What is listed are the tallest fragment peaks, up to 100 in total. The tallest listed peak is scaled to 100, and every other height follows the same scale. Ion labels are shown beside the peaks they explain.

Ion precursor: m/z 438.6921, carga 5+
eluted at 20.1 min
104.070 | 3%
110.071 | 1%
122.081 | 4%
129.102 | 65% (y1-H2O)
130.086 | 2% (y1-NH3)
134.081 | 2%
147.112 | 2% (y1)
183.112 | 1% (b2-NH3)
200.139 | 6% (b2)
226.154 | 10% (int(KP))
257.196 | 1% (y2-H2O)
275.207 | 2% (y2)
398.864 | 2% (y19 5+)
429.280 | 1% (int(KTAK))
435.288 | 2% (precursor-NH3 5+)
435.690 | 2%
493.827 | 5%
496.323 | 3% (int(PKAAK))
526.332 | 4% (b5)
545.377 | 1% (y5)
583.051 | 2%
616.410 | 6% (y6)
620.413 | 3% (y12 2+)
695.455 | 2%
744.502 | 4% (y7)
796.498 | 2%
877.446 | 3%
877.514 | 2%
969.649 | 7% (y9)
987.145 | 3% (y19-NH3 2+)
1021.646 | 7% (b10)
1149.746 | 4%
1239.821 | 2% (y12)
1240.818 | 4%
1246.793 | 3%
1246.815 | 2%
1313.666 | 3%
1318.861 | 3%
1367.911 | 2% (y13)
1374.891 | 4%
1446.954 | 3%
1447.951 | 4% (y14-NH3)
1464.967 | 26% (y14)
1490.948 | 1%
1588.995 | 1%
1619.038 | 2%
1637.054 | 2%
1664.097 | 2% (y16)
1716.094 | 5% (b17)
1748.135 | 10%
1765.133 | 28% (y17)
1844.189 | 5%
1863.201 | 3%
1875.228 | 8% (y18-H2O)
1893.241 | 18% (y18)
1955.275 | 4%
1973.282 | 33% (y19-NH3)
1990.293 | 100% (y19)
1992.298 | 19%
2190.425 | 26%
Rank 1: AKPKTAKPKAAKPKKAAAKKK (firm, 99%)
Monoisotopic mass: 2188.4260 Da; Mass error: -0.8 ppm; Intensity explained: 74%; Backbone bonds with an ion: 15 of 20; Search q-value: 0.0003; Protein match: H1.4 linker histone, cluster member (H1-4, G3MWV5); Taxon: Bos taurus

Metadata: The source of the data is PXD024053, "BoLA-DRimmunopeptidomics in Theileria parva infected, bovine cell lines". The sample derives from Bos taurus. Cell lysis, BoLA-I depletion then BoLA-DR immunoaffinity capture (ILA-21), acid elution, RP-HPLC fractionation with odd/even pooling; nanoLC-MS/MS on PepMap C18, HCD top20 on Orbitrap Fusion Lumos or Q Exactive HF-X. Note that the peptides were measured with no protease digestion.